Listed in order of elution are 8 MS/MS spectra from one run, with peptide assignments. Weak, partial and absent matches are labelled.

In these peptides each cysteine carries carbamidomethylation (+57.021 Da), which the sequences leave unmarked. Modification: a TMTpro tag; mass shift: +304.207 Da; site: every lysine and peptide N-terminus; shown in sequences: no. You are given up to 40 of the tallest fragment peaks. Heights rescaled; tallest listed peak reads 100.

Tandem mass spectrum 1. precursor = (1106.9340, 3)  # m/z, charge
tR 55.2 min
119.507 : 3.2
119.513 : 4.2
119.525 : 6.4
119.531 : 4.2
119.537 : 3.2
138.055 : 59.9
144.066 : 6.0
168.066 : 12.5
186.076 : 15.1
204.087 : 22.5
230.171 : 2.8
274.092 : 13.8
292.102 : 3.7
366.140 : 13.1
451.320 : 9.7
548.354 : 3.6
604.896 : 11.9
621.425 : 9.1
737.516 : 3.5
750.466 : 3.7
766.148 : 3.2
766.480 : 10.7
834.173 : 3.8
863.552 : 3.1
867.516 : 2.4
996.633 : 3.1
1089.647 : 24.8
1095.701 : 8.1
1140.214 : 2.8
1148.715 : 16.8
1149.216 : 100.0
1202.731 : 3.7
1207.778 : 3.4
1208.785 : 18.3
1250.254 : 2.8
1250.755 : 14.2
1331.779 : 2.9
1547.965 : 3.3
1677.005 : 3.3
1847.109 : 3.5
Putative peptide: KSATVIPEIEGIK and O-linked sugar of composition HexNAc2Hex2NeuAc1 (+1021.360 Da), position not fixed by the fragments
Reliability: 0.90
Alternatives: n/a
Peak assignments:
119.507 : 3.2 = ?
119.513 : 4.2 = ?
119.525 : 6.4 = ?
119.531 : 4.2 = ?
119.537 : 3.2 = ?
138.055 : 59.9 = HexNAc fragment
144.066 : 6.0 = HexNAc fragment
168.066 : 12.5 = HexNAc-2H2O
186.076 : 15.1 = HexNAc-H2O
204.087 : 22.5 = HexNAc
230.171 : 2.8 = ?
274.092 : 13.8 = NeuAc-H2O
292.102 : 3.7 = NeuAc
366.140 : 13.1 = HexHexNAc
451.320 : 9.7 = y1
548.354 : 3.6 = b5^2+
604.896 : 11.9 = b6^2+
621.425 : 9.1 = y3
737.516 : 3.5 = b1
750.466 : 3.7 = y4
766.148 : 3.2 = ?
766.480 : 10.7 = Y0^3+
834.173 : 3.8 = Y1^3+
863.552 : 3.1 = y5
867.516 : 2.4 = b11^2+
996.633 : 3.1 = b4
1089.647 : 24.8 = y7
1095.701 : 8.1 = b5
1140.214 : 2.8 = ?
1148.715 : 16.8 = ?
1149.216 : 100.0 = Y0^2+
1202.731 : 3.7 = y8
1207.778 : 3.4 = ?
1208.785 : 18.3 = b6
1250.254 : 2.8 = ?
1250.755 : 14.2 = Y1^2+
1331.779 : 2.9 = ?
1547.965 : 3.3 = b9
1677.005 : 3.3 = b10
1847.109 : 3.5 = b12

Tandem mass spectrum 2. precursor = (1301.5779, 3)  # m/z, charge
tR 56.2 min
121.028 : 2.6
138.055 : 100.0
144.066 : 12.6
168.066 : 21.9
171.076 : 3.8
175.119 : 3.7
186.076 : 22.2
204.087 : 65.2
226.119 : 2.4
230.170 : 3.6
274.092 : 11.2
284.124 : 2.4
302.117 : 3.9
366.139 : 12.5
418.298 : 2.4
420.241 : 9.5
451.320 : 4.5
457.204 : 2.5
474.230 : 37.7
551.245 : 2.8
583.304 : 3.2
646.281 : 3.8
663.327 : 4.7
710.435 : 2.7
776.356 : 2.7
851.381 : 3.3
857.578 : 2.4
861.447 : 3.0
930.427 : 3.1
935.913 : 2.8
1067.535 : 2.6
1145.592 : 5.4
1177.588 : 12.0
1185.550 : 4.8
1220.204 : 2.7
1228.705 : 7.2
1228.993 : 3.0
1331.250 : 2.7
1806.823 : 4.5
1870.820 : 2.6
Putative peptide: unidentified

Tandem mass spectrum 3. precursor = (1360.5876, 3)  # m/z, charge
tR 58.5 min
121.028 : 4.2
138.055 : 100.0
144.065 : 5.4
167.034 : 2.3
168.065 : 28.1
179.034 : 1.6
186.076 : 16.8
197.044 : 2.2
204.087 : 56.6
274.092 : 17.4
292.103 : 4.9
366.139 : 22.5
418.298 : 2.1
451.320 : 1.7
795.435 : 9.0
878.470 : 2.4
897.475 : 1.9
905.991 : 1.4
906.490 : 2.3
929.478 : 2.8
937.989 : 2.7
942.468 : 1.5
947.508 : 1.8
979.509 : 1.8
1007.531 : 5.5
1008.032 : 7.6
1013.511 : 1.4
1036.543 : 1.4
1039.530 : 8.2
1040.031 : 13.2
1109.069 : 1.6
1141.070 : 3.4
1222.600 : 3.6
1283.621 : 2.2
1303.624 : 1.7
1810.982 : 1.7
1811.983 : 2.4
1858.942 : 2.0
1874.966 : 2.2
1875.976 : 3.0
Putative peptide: LGN[Glycan:HexNAc4Hex5NeuAc2]WSAM[Oxidation]PSCK
Reliability: 0.90
Alternatives: n/a
Bonds covered: 5 of 10
From protein: Beta-2-glycoprotein 1 (APOH, P02749)
Order not shown by the fragments: G2-S5, P8-C10
Peak assignments:
121.028 : 4.2 = ?
138.055 : 100.0 = HexNAc fragment
144.065 : 5.4 = HexNAc fragment
167.034 : 2.3 = ?
168.065 : 28.1 = HexNAc-2H2O
179.034 : 1.6 = ?
186.076 : 16.8 = HexNAc-H2O
197.044 : 2.2 = ?
204.087 : 56.6 = HexNAc
274.092 : 17.4 = NeuAc-H2O
292.103 : 4.9 = NeuAc
366.139 : 22.5 = HexHexNAc
418.298 : 2.1 = b1
451.320 : 1.7 = y1
795.435 : 9.0 = y4
878.470 : 2.4 = y5-64
897.475 : 1.9 = ?
905.991 : 1.4 = ?
906.490 : 2.3 = ?
929.478 : 2.8 = ?
937.989 : 2.7 = Y0^2+
942.468 : 1.5 = y5
947.508 : 1.8 = ?
979.509 : 1.8 = ?
1007.531 : 5.5 = ?
1008.032 : 7.6 = ?
1013.511 : 1.4 = y6
1036.543 : 1.4 = y7-64
1039.530 : 8.2 = Y1^2+
1040.031 : 13.2 = Y1^2+ M+1
1109.069 : 1.6 = ?
1141.070 : 3.4 = Y2^2+
1222.600 : 3.6 = ?
1283.621 : 2.2 = ?
1303.624 : 1.7 = ?
1810.982 : 1.7 = ?
1811.983 : 2.4 = ?
1858.942 : 2.0 = ?
1874.966 : 2.2 = Y0
1875.976 : 3.0 = Y0 M+1

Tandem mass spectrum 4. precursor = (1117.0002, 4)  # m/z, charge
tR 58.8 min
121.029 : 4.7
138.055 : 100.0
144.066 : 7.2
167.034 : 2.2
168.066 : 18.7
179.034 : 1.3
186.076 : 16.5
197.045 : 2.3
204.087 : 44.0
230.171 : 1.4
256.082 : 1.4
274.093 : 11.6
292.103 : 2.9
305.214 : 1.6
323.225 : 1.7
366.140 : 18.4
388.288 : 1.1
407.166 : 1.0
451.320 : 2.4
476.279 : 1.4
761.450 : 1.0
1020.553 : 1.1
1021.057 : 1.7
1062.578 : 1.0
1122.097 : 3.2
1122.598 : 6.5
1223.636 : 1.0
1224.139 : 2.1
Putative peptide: unknown

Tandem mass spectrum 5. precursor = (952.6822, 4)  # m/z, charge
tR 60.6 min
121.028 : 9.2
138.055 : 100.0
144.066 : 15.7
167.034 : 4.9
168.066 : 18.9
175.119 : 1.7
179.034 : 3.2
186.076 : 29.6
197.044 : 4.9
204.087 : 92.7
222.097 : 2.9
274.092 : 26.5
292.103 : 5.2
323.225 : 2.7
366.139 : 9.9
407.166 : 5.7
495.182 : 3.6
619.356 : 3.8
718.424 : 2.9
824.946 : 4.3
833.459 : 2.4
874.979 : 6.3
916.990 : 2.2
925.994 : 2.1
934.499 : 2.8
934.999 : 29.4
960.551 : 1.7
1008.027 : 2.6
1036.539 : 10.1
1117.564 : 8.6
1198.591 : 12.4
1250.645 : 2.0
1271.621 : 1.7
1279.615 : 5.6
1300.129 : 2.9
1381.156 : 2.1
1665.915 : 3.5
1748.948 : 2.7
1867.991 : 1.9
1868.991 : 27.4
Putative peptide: N[Glycan:HexNAc6Hex3Fuc1NeuAc1]ASEIEVPFVTR
Reliability: 0.90
Alternatives: n/a
Bonds covered: 4 of 11
From protein: Glia-derived nexin (SERPINE2, P07093)
Order not shown by the fragments: N1-E4, I5-E6, P8-T11
Peak assignments:
121.028 : 9.2 = ?
138.055 : 100.0 = HexNAc fragment
144.066 : 15.7 = HexNAc fragment
167.034 : 4.9 = ?
168.066 : 18.9 = HexNAc-2H2O
175.119 : 1.7 = y1
179.034 : 3.2 = ?
186.076 : 29.6 = HexNAc-H2O
197.044 : 4.9 = ?
204.087 : 92.7 = HexNAc
222.097 : 2.9 = ?
274.092 : 26.5 = NeuAc-H2O
292.103 : 5.2 = NeuAc
323.225 : 2.7 = ?
366.139 : 9.9 = HexHexNAc
407.166 : 5.7 = ?
495.182 : 3.6 = ?
619.356 : 3.8 = y5
718.424 : 2.9 = y6
824.946 : 4.3 = ?
833.459 : 2.4 = Y0^2+
874.979 : 6.3 = ?
916.990 : 2.2 = ?
925.994 : 2.1 = ?
934.499 : 2.8 = ?
934.999 : 29.4 = Y1^2+
960.551 : 1.7 = y8
1008.027 : 2.6 = Y1+Fuc^2+
1036.539 : 10.1 = Y2^2+
1117.564 : 8.6 = Y3^2+
1198.591 : 12.4 = Y4^2+
1250.645 : 2.0 = ?
1271.621 : 1.7 = ?
1279.615 : 5.6 = Y5^2+
1300.129 : 2.9 = ?
1381.156 : 2.1 = ?
1665.915 : 3.5 = Y0
1748.948 : 2.7 = ?
1867.991 : 1.9 = ?
1868.991 : 27.4 = Y1

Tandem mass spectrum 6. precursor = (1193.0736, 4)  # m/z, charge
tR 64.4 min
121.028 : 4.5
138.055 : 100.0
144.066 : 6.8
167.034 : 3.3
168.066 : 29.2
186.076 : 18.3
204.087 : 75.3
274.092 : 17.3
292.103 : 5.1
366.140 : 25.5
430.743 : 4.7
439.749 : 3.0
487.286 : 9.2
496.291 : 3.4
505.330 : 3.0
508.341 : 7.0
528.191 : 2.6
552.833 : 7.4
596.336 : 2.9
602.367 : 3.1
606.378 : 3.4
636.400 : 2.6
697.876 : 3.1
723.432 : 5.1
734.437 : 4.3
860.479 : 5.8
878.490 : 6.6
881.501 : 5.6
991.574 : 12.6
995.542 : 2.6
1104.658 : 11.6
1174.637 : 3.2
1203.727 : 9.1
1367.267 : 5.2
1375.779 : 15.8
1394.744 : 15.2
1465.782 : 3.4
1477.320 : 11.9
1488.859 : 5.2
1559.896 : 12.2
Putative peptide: no peptide assigned

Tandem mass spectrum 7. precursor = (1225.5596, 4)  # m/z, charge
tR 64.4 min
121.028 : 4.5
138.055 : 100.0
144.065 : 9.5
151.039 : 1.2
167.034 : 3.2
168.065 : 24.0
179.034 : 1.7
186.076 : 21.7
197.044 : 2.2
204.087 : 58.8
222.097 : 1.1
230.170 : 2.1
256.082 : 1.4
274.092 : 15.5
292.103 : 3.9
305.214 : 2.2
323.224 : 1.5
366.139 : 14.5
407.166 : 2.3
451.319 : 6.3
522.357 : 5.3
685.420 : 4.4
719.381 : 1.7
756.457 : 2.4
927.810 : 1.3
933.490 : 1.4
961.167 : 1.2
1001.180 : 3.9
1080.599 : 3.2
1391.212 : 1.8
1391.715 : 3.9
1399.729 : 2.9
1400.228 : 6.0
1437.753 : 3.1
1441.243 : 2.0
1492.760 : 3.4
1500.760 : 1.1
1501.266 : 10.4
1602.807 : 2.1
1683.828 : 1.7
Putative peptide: YELRVDLEDFENNTAYAK plus an N-glycan near 2101 Da; its composition is open
Reliability: 0.90
Alternatives: n/a
Peak assignments:
121.028 : 4.5 = ?
138.055 : 100.0 = HexNAc fragment
144.065 : 9.5 = HexNAc fragment
151.039 : 1.2 = ?
167.034 : 3.2 = ?
168.065 : 24.0 = HexNAc-2H2O
179.034 : 1.7 = ?
186.076 : 21.7 = HexNAc-H2O
197.044 : 2.2 = ?
204.087 : 58.8 = HexNAc
222.097 : 1.1 = ?
230.170 : 2.1 = ?
256.082 : 1.4 = ?
274.092 : 15.5 = NeuAc-H2O
292.103 : 3.9 = NeuAc
305.214 : 2.2 = tag ion
323.224 : 1.5 = ?
366.139 : 14.5 = HexHexNAc
407.166 : 2.3 = ?
451.319 : 6.3 = y1
522.357 : 5.3 = y2
685.420 : 4.4 = y3
719.381 : 1.7 = b9^2+
756.457 : 2.4 = y4
927.810 : 1.3 = ?
933.490 : 1.4 = Y0^3+
961.167 : 1.2 = ?
1001.180 : 3.9 = Y1^3+
1080.599 : 3.2 = b6
1391.212 : 1.8 = ?
1391.715 : 3.9 = ?
1399.729 : 2.9 = Y0^2+
1400.228 : 6.0 = Y0^2+ M+1
1437.753 : 3.1 = b9
1441.243 : 2.0 = ?
1492.760 : 3.4 = ?
1500.760 : 1.1 = ?
1501.266 : 10.4 = Y1^2+
1602.807 : 2.1 = Y2^2+
1683.828 : 1.7 = Y3^2+

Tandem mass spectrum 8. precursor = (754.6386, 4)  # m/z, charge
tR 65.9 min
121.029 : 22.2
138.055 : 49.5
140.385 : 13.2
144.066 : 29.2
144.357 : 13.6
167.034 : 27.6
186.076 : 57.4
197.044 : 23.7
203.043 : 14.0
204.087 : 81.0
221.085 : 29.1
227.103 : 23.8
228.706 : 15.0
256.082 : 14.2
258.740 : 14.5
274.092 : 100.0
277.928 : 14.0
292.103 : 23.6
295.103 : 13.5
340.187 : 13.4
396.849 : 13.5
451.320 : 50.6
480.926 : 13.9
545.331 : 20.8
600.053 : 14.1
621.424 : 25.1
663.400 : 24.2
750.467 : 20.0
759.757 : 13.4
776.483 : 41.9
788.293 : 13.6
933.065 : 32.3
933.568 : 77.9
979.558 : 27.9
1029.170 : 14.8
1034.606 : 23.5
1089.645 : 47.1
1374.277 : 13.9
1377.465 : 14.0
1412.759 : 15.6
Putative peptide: SATVIPEIEGIK + O-linked sugar of composition HexNAc2Hex1NeuAc2 (+1150.402 Da) (site open)
Reliability: 0.90
Alternatives: n/a
Peak assignments:
121.029 : 22.2 = ?
138.055 : 49.5 = HexNAc fragment
140.385 : 13.2 = ?
144.066 : 29.2 = HexNAc fragment
144.357 : 13.6 = ?
167.034 : 27.6 = ?
186.076 : 57.4 = HexNAc-H2O
197.044 : 23.7 = ?
203.043 : 14.0 = ?
204.087 : 81.0 = HexNAc
221.085 : 29.1 = ?
227.103 : 23.8 = internal PE
228.706 : 15.0 = ?
256.082 : 14.2 = ?
258.740 : 14.5 = ?
274.092 : 100.0 = NeuAc-H2O
277.928 : 14.0 = ?
292.103 : 23.6 = NeuAc
295.103 : 13.5 = ?
340.187 : 13.4 = internal IPE
396.849 : 13.5 = ?
451.320 : 50.6 = y1
480.926 : 13.9 = ?
545.331 : 20.8 = y7^2+
600.053 : 14.1 = ?
621.424 : 25.1 = y3
663.400 : 24.2 = b4
750.467 : 20.0 = y4
759.757 : 13.4 = ?
776.483 : 41.9 = b5
788.293 : 13.6 = ?
933.065 : 32.3 = Y0^2+
933.568 : 77.9 = ?
979.558 : 27.9 = ?
1029.170 : 14.8 = ?
1034.606 : 23.5 = Y1^2+
1089.645 : 47.1 = y7
1374.277 : 13.9 = ?
1377.465 : 14.0 = ?
1412.759 : 15.6 = ?

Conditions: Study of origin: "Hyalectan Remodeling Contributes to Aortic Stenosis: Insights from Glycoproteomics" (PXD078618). The origin of the sample is Homo sapiens. Glycoproteomic profiling of human aortic valve leaflets to study extracellular matrix and proteoglycan (hyalectan) remodeling in calcific aortic valve disease. Control valves from transplant donors were compared with noncalcified and calcified regions of diseased valves, multiplexed by TMTpro labelling with a pooled reference channel. Proteins were digested with trypsin. Instrument and fragmentation method: Orbitrap Ascend, HCD.